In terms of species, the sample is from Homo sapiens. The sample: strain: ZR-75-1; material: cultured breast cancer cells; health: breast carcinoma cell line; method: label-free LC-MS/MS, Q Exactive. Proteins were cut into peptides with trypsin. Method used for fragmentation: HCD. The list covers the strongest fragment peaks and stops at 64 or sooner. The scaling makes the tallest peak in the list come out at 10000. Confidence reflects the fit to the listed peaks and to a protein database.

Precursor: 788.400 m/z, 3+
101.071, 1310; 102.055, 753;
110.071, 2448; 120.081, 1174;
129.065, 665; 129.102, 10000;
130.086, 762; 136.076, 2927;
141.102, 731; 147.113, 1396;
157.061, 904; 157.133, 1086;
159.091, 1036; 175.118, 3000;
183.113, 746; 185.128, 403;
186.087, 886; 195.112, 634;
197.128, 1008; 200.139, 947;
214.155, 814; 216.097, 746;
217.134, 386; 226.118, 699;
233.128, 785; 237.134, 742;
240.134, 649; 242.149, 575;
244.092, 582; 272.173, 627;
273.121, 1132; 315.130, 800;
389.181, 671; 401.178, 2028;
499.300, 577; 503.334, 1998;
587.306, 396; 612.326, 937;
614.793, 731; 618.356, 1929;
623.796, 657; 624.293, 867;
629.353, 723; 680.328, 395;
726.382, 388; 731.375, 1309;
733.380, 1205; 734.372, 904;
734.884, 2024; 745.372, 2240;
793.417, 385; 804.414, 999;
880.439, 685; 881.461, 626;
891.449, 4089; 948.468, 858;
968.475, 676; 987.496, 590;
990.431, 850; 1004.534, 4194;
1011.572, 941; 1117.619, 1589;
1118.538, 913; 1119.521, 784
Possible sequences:
1. KALWC(+57.02)SEDKQILSADDKTVR (confidence 90%)
PTMs: carbamidomethylation on C5
Calculated monoisotopic mass: 2362.1951 Da
Share of listed intensity explained: 37%
Cleavages seen: 12 of 19
Source protein: Serine-threonine kinase receptor-associated protein (STRAP, Q9Y3F4)
Location: 148-167
Taxon: Homo sapiens
Neutral mass: 2362.178 Da
Stretches of unproven order: K1-A2, L3-W4, C5-D8, K17-V19
Marked peaks:
175.118: y1
503.334: y4
618.356: y5
733.380: y6
804.414: y7
891.449: y8
1004.534: y9
1117.619: y10
200.139: b2
499.300: b4
990.431: b8
1118.538: b9
623.796: b10++
680.328: b11++
987.496: y9-NH3
183.113: b2-NH3
614.793: b10-H2O++
101.071: Q immonium
102.055: E immonium
159.091: W immonium
624.293: b10++ iso1